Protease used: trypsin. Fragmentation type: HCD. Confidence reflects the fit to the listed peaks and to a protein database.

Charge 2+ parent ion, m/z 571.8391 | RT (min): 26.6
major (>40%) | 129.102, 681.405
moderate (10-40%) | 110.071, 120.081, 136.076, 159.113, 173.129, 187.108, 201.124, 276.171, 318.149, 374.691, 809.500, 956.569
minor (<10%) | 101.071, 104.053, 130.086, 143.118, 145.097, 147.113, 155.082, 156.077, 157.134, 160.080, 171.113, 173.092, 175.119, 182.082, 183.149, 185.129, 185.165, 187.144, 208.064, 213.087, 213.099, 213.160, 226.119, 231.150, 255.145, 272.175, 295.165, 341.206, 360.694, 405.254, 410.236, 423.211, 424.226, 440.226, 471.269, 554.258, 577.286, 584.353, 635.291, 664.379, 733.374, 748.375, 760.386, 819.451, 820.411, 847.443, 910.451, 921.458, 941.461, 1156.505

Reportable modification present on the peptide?
No, none to report.

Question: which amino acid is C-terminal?
R, arginine.

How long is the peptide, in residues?
10 residues long.

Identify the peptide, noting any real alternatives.
  SVFKPIAQPR: very strong, 99%

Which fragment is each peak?
101.071 Imm-Q
120.081 Imm-F
159.113 a2
175.119 y1
187.108 b2
255.145 y2-NH3
272.175 y2
341.206 y6²⁺
405.254 y7²⁺
471.269 y4
584.353 y5
664.379 y6-NH3
681.405 y6
809.500 y7
956.569 y8

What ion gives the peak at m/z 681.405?
mz=681.405; ion=y6; description=the last 6 residues (PIAQPR), charge 1+

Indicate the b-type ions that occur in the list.
b2.